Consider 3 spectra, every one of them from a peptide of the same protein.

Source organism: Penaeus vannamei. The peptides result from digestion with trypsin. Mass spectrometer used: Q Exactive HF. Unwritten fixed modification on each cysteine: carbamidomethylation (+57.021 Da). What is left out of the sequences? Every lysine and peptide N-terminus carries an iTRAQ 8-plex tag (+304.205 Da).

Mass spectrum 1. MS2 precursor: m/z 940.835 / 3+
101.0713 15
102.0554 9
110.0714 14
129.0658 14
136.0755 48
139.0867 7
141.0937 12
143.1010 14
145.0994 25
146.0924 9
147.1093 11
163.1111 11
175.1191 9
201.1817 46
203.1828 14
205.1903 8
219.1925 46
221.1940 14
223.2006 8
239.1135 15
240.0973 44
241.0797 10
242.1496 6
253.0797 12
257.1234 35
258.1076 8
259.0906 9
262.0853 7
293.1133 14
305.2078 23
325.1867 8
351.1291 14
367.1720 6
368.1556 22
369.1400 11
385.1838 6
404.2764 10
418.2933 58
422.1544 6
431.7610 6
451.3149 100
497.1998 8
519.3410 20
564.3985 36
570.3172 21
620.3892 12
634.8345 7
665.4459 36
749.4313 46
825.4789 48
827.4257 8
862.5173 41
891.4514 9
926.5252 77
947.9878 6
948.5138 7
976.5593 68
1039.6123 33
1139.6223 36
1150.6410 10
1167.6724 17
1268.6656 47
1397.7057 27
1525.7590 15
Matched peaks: immonium Q = 101.0713; immonium E = 102.0554; immonium Y = 136.0755; internal EQ-H2O = 240.0973; internal EE-H2O = 241.0797; internal QL = 242.1496; internal QQ = 257.1234; internal EQ = 258.1076; internal EE = 259.0906; internal TC = 262.0853; internal YE = 293.1133; internal QQQ = 385.1838; b1 = 418.2933; internal YEE = 422.1544; y1 = 451.3149; b2 = 519.3410; y2 = 564.3985; b3 = 620.3892; y3 = 665.4459; b4 = 749.4313; y4 = 825.4789; b5 = 862.5173; y5 = 926.5252; b6 = 976.5593; y6 = 1039.6123; b7 = 1139.6223; y7-NH3 = 1150.6410; y7 = 1167.6724; b8 = 1268.6656; b9 = 1397.7057; b10 = 1525.7590
Top hit: LTTELNYEEQQQLTCTLK
Assignment confidence: confident, 99%

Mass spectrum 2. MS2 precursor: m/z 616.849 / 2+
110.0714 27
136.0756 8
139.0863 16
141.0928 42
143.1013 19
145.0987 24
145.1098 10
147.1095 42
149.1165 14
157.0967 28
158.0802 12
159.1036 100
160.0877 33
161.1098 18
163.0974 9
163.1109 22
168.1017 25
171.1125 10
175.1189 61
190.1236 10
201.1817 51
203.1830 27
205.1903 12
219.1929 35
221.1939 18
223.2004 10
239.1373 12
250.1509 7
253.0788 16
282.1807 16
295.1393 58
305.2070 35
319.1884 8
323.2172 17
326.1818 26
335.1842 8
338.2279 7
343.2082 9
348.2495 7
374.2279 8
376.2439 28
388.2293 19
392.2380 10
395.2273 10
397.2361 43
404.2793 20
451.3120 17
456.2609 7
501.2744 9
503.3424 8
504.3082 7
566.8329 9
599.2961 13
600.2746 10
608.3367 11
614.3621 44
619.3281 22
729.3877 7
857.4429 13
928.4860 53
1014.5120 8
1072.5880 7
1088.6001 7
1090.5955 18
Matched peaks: y1 = 175.1189; y3-NH3 = 326.1818; y3 = 343.2082; a1 = 348.2495; b1 = 376.2439; y5 = 501.2744; b2 = 504.3082; prec-NH3²⁺ = 608.3367; y6 = 614.3621; b3 = 619.3281; y7 = 729.3877; y8 = 857.4429
Top hit: AQDLGTPAR
Assignment confidence: confident, 99%

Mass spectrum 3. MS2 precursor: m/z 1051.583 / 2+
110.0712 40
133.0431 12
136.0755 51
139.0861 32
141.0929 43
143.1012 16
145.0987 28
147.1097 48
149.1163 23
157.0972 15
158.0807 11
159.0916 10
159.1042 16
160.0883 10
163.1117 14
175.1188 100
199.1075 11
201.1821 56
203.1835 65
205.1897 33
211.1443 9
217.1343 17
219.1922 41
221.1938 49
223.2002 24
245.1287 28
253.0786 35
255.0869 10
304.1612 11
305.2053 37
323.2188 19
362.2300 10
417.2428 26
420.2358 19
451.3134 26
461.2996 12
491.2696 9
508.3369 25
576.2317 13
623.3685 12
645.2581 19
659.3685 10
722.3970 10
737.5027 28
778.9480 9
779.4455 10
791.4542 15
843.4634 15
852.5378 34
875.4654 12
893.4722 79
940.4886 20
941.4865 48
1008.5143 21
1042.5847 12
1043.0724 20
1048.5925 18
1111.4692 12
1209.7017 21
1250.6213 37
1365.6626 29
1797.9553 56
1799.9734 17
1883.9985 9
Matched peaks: y1 = 175.1188; y2 = 304.1612; y3 = 417.2428; y5 = 659.3685; b7²⁺ = 722.3970; b1 = 737.5027; b8²⁺ = 778.9480; b8²⁺ 13C = 779.4455; b9²⁺ = 843.4634; b2 = 852.5378; y7-H2O = 875.4654; y7 = 893.4722; y8 = 1008.5143; prec-H2O²⁺ = 1042.5847; prec-NH3²⁺ = 1043.0724; b5 = 1209.7017; y10 = 1250.6213; y11 = 1365.6626
Top hit: KDLEDSFLELER
Assignment confidence: confident, 99%

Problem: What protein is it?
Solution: Cadherin domain-containing protein (C7M84_013426, A0A423SW38).

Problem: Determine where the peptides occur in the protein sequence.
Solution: LTTELNYEEQQQLTCTLK (213-230), AQDLGTPAR (231-239), KDLEDSFLELER (324-335).

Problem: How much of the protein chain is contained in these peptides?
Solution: 39 of 849 residues covered (5%).